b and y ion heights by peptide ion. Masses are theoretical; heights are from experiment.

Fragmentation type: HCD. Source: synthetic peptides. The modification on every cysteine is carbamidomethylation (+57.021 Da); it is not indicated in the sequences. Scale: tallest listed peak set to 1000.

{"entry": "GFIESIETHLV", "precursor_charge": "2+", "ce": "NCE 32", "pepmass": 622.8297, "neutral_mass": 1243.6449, "mass_to_charge": [205.097, 231.170, 318.181, 368.229, 447.224, 469.277, 534.256, 594.319, 598.320, 711.404, 798.436, 927.478, 1014.489], "relInt": [220, 90, 270, 350, 110, 350, 40, 60, 410, 260, 1000, 590, 190], "ann": ["b2+", "y2+", "b3+", "y3+", "b4+", "y4+", "b5+", "y10++", "y5+", "y6+", "y7+", "y8+", "b9+"]}

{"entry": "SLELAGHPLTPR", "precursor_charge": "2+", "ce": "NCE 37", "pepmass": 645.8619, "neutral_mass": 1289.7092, "mass_to_charge": [175.119, 201.123, 272.172, 330.166, 360.711, 373.219, 389.222, 424.741, 443.250, 481.283, 486.303, 514.287, 545.804, 583.356, 602.346, 708.367, 720.415, 777.437, 848.474, 961.558, 1090.600], "relInt": [50, 560, 170, 410, 70, 80, 30, 60, 60, 70, 50, 10, 60, 1000, 20, 40, 130, 470, 460, 210, 180], "ann": ["y1+", "b2+", "y2+", "b3+", "y6++", "y3+", "y7++", "y8++", "b4+", "y9++", "y4+", "b5+", "y10++", "y5+", "y11++", "b7+", "y6+", "y7+", "y8+", "y9+", "y10+"]}

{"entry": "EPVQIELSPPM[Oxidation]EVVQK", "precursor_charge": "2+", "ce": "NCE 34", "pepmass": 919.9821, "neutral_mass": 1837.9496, "mass_to_charge": [147.113, 227.103, 275.171, 374.240, 454.230, 472.250, 473.308, 567.314, 602.351, 696.356, 749.386, 809.440, 846.439, 896.472, 943.492, 1030.524, 1143.608, 1272.650, 1385.734, 1513.793], "relInt": [57, 91, 148, 193, 261, 45, 148, 193, 68, 102, 34, 68, 136, 45, 1000, 318, 125, 170, 80, 23], "ann": ["y1+", "b2+", "y2+", "y3+", "b4+", "y8++", "y4+", "b5+", "y5+", "b6+", "y6+", "b7+", "y7+", "b8+", "y8+", "y9+", "y10+", "y11+", "y12+", "y13+"]}

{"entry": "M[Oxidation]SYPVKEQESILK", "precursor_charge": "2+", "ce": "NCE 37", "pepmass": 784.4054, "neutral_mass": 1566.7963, "mass_to_charge": [147.113, 235.075, 260.197, 373.281, 398.138, 460.313, 487.779, 495.191, 537.314, 554.753, 585.840, 589.356, 594.259, 598.269, 667.372, 710.888, 717.414, 846.457, 851.397, 974.552, 979.455, 1073.620, 1108.498, 1170.673, 1195.530, 1308.614, 1333.736, 1420.768], "relInt": [590, 1000, 580, 70, 920, 180, 130, 30, 40, 30, 380, 110, 60, 30, 120, 30, 140, 280, 30, 390, 20, 150, 40, 700, 60, 20, 40, 20], "ann": ["y1+", "b2+", "y2+", "y3+", "b3+", "y4+", "y8++", "b4+", "y9++", "b9++", "y10++", "y5+", "b5+", "b10++", "y11++", "y12++", "y6+", "y7+", "b7+", "y8+", "b8+", "y9+", "b9+", "y10+", "b10+", "b11+", "y11+", "y12+"]}

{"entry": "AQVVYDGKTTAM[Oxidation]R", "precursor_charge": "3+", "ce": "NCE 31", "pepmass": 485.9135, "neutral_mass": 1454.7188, "mass_to_charge": [175.119, 200.103, 298.147, 299.171, 322.154, 390.705, 393.191, 398.240, 448.219, 494.239, 529.750, 579.285, 595.287, 628.819, 676.330, 723.382, 780.403, 895.430, 1058.494], "relInt": [80, 960, 10, 200, 10, 300, 50, 20, 420, 120, 1000, 610, 310, 690, 10, 60, 170, 250, 190], "ann": ["y1+", "b2+", "y5++", "b3+", "y2+", "y7++", "y3+", "b4+", "y8++", "y4+", "y9++", "y10++", "y5+", "y11++", "b6+", "y6+", "y7+", "y8+", "y9+"]}

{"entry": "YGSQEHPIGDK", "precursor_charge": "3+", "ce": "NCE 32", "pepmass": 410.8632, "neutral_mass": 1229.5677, "mass_to_charge": [147.113, 221.092, 262.140, 265.153, 308.124, 319.161, 333.682, 398.203, 432.245, 462.233, 505.749, 529.298, 534.259, 666.357, 702.284, 795.400, 923.458], "relInt": [320, 170, 120, 140, 20, 580, 70, 30, 230, 40, 170, 1000, 300, 170, 10, 140, 30], "ann": ["y1+", "b2+", "y2+", "y5++", "b3+", "y3+", "y6++", "y7++", "y4+", "y8++", "y9++", "y5+", "y10++", "y6+", "b6+", "y7+", "y8+"]}

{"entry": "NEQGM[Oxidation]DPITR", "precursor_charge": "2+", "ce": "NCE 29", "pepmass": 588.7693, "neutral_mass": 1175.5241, "mass_to_charge": [175.119, 244.093, 276.167, 372.151, 374.687, 389.251, 403.197, 429.173, 467.227, 486.303, 531.748, 601.330, 691.235, 748.366, 805.387, 901.372, 933.446], "relInt": [150, 380, 220, 210, 20, 40, 30, 50, 120, 1000, 20, 330, 40, 160, 950, 10, 480], "ann": ["y1+", "b2+", "y2+", "b3+", "y6++", "y3+", "y7++", "b4+", "y8++", "y4+", "y9++", "y5+", "b6+", "y6+", "y7+", "b8+", "y8+"]}

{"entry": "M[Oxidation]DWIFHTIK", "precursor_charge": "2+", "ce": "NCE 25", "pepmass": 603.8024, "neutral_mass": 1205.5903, "mass_to_charge": [147.113, 260.197, 263.070, 361.245, 449.149, 472.771, 474.208, 498.303, 530.285, 530.750, 562.233, 645.372, 709.301, 758.456, 846.360, 944.535, 947.408, 1059.562, 1060.492], "relInt": [400, 150, 660, 320, 870, 360, 100, 380, 50, 10, 230, 1000, 70, 650, 90, 450, 90, 140, 90], "ann": ["y1+", "y2+", "b2+", "y3+", "b3+", "y7++", "b7++", "y4+", "y8++", "b8++", "b4+", "y5+", "b5+", "y6+", "b6+", "y7+", "b7+", "y8+", "b8+"]}

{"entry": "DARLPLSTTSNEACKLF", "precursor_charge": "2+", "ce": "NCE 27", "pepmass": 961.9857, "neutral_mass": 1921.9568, "mass_to_charge": [279.170, 343.172, 407.265, 456.257, 567.296, 638.333, 643.323, 666.393, 678.841, 753.425, 758.857, 767.376, 822.904, 854.473, 868.954, 879.446, 904.472, 955.521, 1042.553, 1069.498, 1156.596, 1257.578, 1285.638, 1356.675, 1516.706], "relInt": [30, 50, 90, 120, 50, 40, 70, 100, 30, 40, 40, 10, 130, 40, 10, 1000, 270, 60, 30, 20, 40, 20, 70, 120, 50], "ann": ["y2+", "b3+", "y3+", "b4+", "y4+", "y5+", "b12++", "b6+", "b13++", "b7+", "b14++", "y6+", "b15++", "b8+", "y15++", "b16++", "y16++", "b9+", "b10+", "y9+", "b11+", "y11+", "b12+", "b13+", "b14+"]}

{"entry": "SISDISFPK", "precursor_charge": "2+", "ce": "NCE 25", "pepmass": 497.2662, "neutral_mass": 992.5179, "mass_to_charge": [201.123, 244.166, 288.155, 391.234, 397.208, 403.182, 453.750, 478.266, 591.350, 706.377, 793.409], "relInt": [370, 120, 30, 30, 20, 30, 20, 60, 60, 60, 1000], "ann": ["b2+", "y2+", "b3+", "y3+", "y7++", "b4+", "y8++", "y4+", "y5+", "y6+", "y7+"]}

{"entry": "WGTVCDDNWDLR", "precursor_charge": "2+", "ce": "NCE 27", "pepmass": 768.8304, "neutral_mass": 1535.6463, "mass_to_charge": [175.119, 244.108, 288.203, 345.156, 403.230, 444.224, 547.222, 589.309, 596.756, 647.280, 703.352, 719.282, 818.379, 834.309, 933.406, 1093.437, 1192.505, 1249.458, 1293.553, 1350.574], "relInt": [90, 150, 440, 290, 110, 40, 110, 70, 40, 30, 160, 20, 170, 20, 320, 1000, 320, 70, 150, 240], "ann": ["y1+", "b2+", "y2+", "b3+", "y3+", "b4+", "y8++", "y4+", "y9++", "y10++", "y5+", "b6+", "y6+", "b7+", "y7+", "y8+", "y9+", "b10+", "y10+", "y11+"]}

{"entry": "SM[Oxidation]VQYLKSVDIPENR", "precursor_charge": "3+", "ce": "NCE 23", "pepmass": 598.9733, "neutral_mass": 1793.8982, "mass_to_charge": [175.119, 235.075, 258.132, 289.162, 314.674, 334.143, 418.204, 433.726, 462.202, 477.242, 515.257, 526.776, 529.285, 584.289, 585.828, 625.265, 628.341, 640.831, 667.359, 731.388, 738.349, 743.368, 780.923, 842.437, 854.440, 866.444, 929.469, 953.476, 1052.544, 1167.571, 1280.656], "relInt": [20, 420, 350, 50, 50, 130, 30, 10, 80, 90, 1000, 40, 120, 410, 70, 60, 160, 120, 210, 380, 110, 540, 970, 40, 10, 30, 100, 60, 10, 150, 60], "ann": ["y1+", "b2+", "y4++", "y2+", "y5++", "b3+", "y3+", "b7++", "b4+", "b8++", "y4+", "b9++", "y9++", "b10++", "y10++", "b5+", "y5+", "b11++", "y11++", "y12++", "b6+", "y6+", "y13++", "y7+", "y14++", "b7+", "y8+", "b8+", "b9+", "b10+", "b11+"]}

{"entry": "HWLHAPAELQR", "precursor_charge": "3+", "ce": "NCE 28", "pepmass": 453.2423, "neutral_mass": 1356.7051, "mass_to_charge": [175.119, 287.648, 303.178, 323.166, 324.146, 357.201, 371.693, 392.719, 407.211, 416.262, 437.230, 461.249, 471.733, 517.791, 528.275, 545.304, 574.288, 610.830, 616.341, 645.326, 713.394, 784.431], "relInt": [40, 860, 30, 210, 100, 1000, 30, 70, 60, 90, 120, 50, 30, 20, 10, 180, 130, 40, 250, 130, 560, 60], "ann": ["y1+", "b4++", "y2+", "b5++", "b2+", "y6++", "b6++", "y7++", "b7++", "y3+", "b3+", "y8++", "b8++", "y9++", "b9++", "y4+", "b4+", "y10++", "y5+", "b5+", "y6+", "y7+"]}